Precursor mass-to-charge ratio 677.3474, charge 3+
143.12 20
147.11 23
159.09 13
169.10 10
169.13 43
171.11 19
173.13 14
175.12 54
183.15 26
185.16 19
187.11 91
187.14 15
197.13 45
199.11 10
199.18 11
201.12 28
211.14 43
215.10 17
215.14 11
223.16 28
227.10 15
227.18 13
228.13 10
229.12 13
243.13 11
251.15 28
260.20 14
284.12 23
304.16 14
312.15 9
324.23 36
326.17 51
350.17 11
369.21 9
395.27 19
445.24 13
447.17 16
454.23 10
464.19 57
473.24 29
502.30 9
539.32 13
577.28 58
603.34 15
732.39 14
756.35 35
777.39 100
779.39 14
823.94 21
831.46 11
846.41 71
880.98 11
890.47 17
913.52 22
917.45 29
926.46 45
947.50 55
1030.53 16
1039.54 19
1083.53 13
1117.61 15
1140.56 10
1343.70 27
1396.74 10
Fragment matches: 175.12: y1; 304.16: y2; 464.19: y3; 577.28: y4; 777.39: y6; 890.47: y7; 947.50: y8; 1117.61: y10; 1343.70: y12; 215.10: b2; 312.15: b3; 1083.53: b10; 1140.56: b11; 447.17: y3-NH3; 187.11: a2; 228.13: int. GLG; 284.12: int. PEG; 326.17: int. PVE; 454.23: int. PEGLG; 473.24: int. PVEF
Assignment: DVPVEFPEGLGLVTIC(cam)ER (99%)
Calculated monoisotopic mass: 2029.0190 Da
Mass error: +0.7 ppm
Matched intensity: 42%
Backbone bonds with an ion: 11 of 17
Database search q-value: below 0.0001
Protein: Porphobilinogen deaminase (hemC, B6EPK1)
Protein positions: 85-102
Species: Aliivibrio salmonicida
Measured neutral mass: 2029.020 Da
Stretches of unproven order: D1-V2, V4-F6, P7-E8, G9-L10, V13-T14

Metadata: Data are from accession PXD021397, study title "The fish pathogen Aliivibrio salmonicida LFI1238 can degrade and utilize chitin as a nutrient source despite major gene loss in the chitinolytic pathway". Biological source: Aliivibrio salmonicida LFI1238. The sample: strain: LFI1238; medium: minimal medium with 1% beta-chitin as sole carbon source; time: mid-exponential phase. The proteins underwent trypsin digestion. The measurements used Q Exactive as the mass spectrometer and HCD for fragmentation.